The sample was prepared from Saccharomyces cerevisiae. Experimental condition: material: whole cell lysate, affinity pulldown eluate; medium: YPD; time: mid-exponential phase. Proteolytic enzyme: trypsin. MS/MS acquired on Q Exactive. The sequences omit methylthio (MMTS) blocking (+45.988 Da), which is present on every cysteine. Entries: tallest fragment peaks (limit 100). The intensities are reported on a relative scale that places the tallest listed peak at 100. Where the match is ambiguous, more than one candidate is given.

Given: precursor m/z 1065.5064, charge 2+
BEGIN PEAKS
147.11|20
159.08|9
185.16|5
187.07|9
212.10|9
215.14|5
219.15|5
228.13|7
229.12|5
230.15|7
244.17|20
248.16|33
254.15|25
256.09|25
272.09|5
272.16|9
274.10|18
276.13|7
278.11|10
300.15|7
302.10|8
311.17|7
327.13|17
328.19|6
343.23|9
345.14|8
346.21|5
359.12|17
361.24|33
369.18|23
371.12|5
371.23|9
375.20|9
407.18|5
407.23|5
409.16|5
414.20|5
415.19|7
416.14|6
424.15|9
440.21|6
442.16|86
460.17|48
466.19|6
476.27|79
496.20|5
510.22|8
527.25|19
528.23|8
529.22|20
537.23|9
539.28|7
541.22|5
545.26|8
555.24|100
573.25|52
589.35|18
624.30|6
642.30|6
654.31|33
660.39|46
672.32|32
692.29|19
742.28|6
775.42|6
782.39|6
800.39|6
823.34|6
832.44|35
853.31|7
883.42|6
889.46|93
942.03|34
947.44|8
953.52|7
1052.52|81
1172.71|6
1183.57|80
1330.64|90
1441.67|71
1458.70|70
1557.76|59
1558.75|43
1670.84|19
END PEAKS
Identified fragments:
* 147.11 = y1
* 248.16 = y2
* 361.24 = y3
* 476.27 = y4
* 589.35 = y5
* 660.39 = y6
* 775.42 = y7
* 832.44 = y8
* 889.46 = y9
* 1052.52 = y10
* 1183.57 = y11
* 1330.64 = y12
* 1458.70 = y13
* 1557.76 = y14
* 1670.84 = y15
* 187.07 = b2
* 302.10 = b3
* 359.12 = b4
* 460.17 = b5
* 573.25 = b6
* 672.32 = b7
* 800.39 = b8
* 947.44 = b9
* 230.15 = y2-18
* 343.23 = y3-18
* 1441.67 = y13-17
* 442.16 = b5-18
* 555.24 = b6-18
* 654.31 = b7-18
* 159.08 = a2
* 274.10 = a3
* 545.26 = a6
* 215.14 = int TL
* 228.13 = int VQ
* 229.12 = int ID
* 254.15 = int GTL-18
* 272.16 = int GTL
* 276.13 = int QF
* 278.11 = int YGG
* 300.15 = int DAI
* 345.14 = int ADGT
* 371.23 = int GTLV
* 375.20 = int VQF
* 407.18 = int QFM
* 409.16 = int MYGG
Interpretation: DADGTLVQFMYGGDAIDITK
Posterior probability: 0.99
Modifications: none
Molecular formula: C93H144N22O33S
Calculated mass: 2128.9987 Da
Precursor error: -0.2 ppm
Bond coverage: 18 of 19
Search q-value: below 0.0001
Protein: DNA-directed RNA polymerase I subunit RPA190 (RPA190, P10964)
Residues: 1040-1059
Taxon: Saccharomyces cerevisiae
Measured neutral mass: 2128.998 Da